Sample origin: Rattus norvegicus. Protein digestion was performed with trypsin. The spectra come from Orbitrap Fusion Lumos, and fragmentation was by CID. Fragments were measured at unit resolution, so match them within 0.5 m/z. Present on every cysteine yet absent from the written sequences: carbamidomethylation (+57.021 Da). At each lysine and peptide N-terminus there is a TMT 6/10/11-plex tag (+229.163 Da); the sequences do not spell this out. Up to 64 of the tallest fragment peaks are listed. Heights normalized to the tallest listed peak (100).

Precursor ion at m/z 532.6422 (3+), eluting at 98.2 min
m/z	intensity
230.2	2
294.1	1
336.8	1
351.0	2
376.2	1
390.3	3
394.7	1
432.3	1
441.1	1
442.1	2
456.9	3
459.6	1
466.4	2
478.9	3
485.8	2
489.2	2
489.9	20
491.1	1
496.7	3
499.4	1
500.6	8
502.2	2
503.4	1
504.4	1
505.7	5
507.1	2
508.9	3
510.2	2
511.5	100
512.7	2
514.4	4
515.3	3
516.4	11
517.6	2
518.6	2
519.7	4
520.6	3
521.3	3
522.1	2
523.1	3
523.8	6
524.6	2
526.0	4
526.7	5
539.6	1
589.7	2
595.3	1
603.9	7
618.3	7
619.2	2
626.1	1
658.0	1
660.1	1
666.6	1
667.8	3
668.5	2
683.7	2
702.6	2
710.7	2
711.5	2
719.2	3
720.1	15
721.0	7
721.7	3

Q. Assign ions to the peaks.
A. 390.3 y3 +QSR, 618.3 y5 +VE, 489.9 b4^2, 603.9 b6^2 +VE, 711.5 b8^2 +QS, 619.2 y5 13C

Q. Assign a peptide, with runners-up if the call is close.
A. KIYDVEQSR (near certain)

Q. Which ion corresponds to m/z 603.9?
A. Peak m/z 603.9 -> b6^2: the first 6 residues (KIYDVE), charge 2+.